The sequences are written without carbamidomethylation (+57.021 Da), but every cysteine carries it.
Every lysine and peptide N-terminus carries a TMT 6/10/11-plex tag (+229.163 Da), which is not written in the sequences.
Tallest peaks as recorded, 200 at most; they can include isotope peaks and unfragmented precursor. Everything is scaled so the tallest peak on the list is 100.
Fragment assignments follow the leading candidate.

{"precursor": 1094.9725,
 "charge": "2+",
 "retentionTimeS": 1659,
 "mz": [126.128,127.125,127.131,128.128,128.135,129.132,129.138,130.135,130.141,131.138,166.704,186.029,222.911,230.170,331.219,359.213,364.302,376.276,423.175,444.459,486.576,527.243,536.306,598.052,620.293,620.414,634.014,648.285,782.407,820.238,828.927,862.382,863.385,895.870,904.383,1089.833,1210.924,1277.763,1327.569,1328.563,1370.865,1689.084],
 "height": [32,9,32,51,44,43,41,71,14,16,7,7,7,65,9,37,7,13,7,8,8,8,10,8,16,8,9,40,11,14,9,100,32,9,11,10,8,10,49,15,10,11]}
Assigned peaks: 376.276 y_1 +K, 536.306 y_2 +C, 1327.569 y_9, 359.213 b_1 +E, 648.285 b_3 +CE, 862.382 b_5 +VD, 331.219 a_1, 620.293 a_3, 230.170 whole tag, 126.128 reporter ion, 127.125 reporter ion, 127.131 reporter ion, 128.128 reporter ion, 128.135 reporter ion, 129.132 reporter ion, 129.138 reporter ion, 130.135 reporter ion, 130.141 reporter ion, 131.138 reporter ion, 863.385 b_5 iso1, 1328.563 y_9 iso1
Putative IDs:
1. ECEVDPCCEGSTCK (confidence 0.90)
Chemical formula: C80[13C]8H143N21[15N]2O33S4
Calculated monoisotopic mass: 2187.9311 Da
Precursor mass error: -0.3 ppm
Matched intensity: 80%
Backbone bonds with an ion: 5 of 13
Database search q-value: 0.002
Species: Mus musculus
Measured neutral mass: 2187.930 Da
Residues whose order the peaks leave open: C2-E3, V4-D5, P6-T12

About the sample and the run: The sample under study is from Mus musculus. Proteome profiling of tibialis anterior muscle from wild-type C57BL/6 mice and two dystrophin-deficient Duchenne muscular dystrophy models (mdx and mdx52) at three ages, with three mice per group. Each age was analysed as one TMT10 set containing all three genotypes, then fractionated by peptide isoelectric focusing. Experimental condition: strain: C57BL/6 background; material: tibialis anterior muscle; health: mixed: healthy and Duchenne muscular dystrophy models; time: 80 weeks of age; multiplexed genotypes: wild type, mdx, mdx52 (3 mice each); fraction: IEF fraction 15. Proteins were proteolysed with trypsin. How were the spectra acquired? On Q Exactive, using HCD.